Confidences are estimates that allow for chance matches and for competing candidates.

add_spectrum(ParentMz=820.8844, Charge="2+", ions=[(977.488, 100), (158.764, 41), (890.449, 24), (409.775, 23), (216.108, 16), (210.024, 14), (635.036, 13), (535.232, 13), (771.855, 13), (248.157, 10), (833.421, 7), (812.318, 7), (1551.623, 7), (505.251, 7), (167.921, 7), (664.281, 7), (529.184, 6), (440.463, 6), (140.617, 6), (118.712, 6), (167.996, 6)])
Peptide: STDSSSVSGSLQQETK 0.90
Bond coverage: 5 of 15 | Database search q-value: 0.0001 | Protein match: Caspase activity and apoptosis inhibitor 1 (CAAP1, Q9H8G2) | Precursor neutral mass: 1639.754 Da | Residues whose order the peaks leave open: S1-V7, S10-Q12, Q13-E14, T15-K16
What each peak is: y2 248.157; y4 505.251; b7 664.281; y7 833.421; y8 890.449; y9 977.488

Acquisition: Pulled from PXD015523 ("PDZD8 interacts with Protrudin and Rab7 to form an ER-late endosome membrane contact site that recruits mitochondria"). Organism of origin: Homo sapiens. The study identifies interaction partners of the ER protein PDZD8 and of Protrudin (ZFYVE27) to characterise an ER–late endosome membrane contact site. Endogenous proteins were immunoprecipitated from crosslinked HCT116 cells with anti-PDZD8 or anti-Protrudin antibodies, or without antibody as control, in three biological replicates each, and analysed by label-free mass spectrometry. Experimental condition: strain: HCT116; material: cells; treatment: DSP crosslinking; extract: immunoprecipitation, on-bead tryptic digest. Protease used: trypsin. For these measurements the instrument was Q Exactive Plus. Multiply charged fragments may be listed at their singly charged m/z, since the data were charge-deconvoluted.